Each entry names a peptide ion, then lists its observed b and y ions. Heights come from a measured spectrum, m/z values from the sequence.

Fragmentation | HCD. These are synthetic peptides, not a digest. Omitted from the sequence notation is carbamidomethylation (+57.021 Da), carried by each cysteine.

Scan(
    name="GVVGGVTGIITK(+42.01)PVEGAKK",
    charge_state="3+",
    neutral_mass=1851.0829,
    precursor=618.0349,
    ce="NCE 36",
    peak_list=[(147.113, 7, "y1+"), (157.097, 35, "b2+"), (256.166, 5, "b3+"), (275.208, 4, "y2+"), (313.187, 5, "b4+"), (346.245, 2, "y3+"), (370.208, 2, "b5+"), (403.266, 15, "y4+"), (449.771, 2, "y8++"), (500.295, 5, "y9++"), (532.309, 13, "y5+"), (556.837, 6, "y10++"), (613.379, 1, "y11++"), (631.377, 5, "y6+"), (641.890, 2, "y12++"), (692.414, 8, "y13++"), (728.430, 100, "y7+"), (740.430, 1, "b9+"), (770.459, 5, "y15++"), (798.970, 5, "y16++"), (898.536, 23, "y8+"), (999.583, 62, "y9+"), (1112.667, 52, "y10+"), (1225.751, 8, "y11+"), (1282.773, 15, "y12+"), (1383.821, 8, "y13+")]
)

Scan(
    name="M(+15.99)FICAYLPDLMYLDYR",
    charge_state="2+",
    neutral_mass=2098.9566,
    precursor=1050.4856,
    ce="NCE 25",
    peak_list=[(295.111, 18, "b2+"), (338.182, 13, "y2+"), (408.195, 33, "b3+"), (453.209, 3, "y3+"), (568.226, 4, "b4+"), (639.263, 15, "b5+"), (729.357, 5, "y5+"), (802.326, 17, "b6+"), (860.397, 3, "y6+"), (915.410, 20, "b7+"), (1185.561, 100, "y9+"), (1298.645, 36, "y10+"), (1461.708, 21, "y11+"), (1532.745, 18, "y12+"), (1692.776, 37, "y13+"), (1805.860, 4, "y14+")]
)

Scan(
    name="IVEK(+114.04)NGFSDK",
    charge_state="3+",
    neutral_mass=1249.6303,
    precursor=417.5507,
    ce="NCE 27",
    peak_list=[(147.113, 66, "y1+"), (213.160, 52, "b2+"), (262.140, 35, "y2+"), (349.172, 77, "y3+"), (455.225, 27, "y7++"), (496.240, 41, "y4+"), (519.746, 24, "y8++"), (553.262, 74, "y5+"), (569.280, 70, "y9++"), (667.305, 100, "y6+"), (909.442, 41, "y7+"), (1038.485, 10, "y8+")]
)

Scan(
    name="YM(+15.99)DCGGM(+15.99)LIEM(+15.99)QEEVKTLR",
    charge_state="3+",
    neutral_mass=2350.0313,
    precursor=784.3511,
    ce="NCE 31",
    peak_list=[(175.119, 61, "y1+"), (288.203, 23, "y2+"), (311.106, 100, "b2+"), (389.251, 94, "y3+"), (426.133, 52, "b3+"), (437.753, 6, "y7++"), (517.346, 77, "y4+"), (575.300, 29, "y9++"), (616.414, 61, "y5+"), (639.822, 52, "y10++"), (696.364, 35, "y11++"), (700.207, 19, "b6+"), (745.457, 68, "y6+"), (752.906, 26, "y12++"), (826.423, 10, "y13++"), (847.242, 26, "b7+"), (854.934, 19, "y14++"), (874.499, 81, "y7+"), (883.445, 35, "y15++"), (960.326, 23, "b8+"), (963.460, 23, "y16++"), (1002.558, 71, "y8+"), (1020.974, 52, "y17++"), (1149.593, 39, "y9+"), (1278.636, 74, "y10+"), (1391.720, 26, "y11+"), (1504.804, 13, "y12+")]
)

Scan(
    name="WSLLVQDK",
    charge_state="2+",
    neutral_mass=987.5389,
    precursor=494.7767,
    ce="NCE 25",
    peak_list=[(147.113, 5, "y1+"), (262.140, 16, "y2+"), (274.119, 33, "b2+"), (358.221, 2, "y6++"), (387.203, 7, "b3+"), (390.198, 30, "y3+"), (489.267, 52, "y4+"), (500.287, 5, "b4+"), (599.355, 2, "b5+"), (602.351, 66, "y5+"), (715.435, 100, "y6+"), (802.467, 88, "y7+")]
)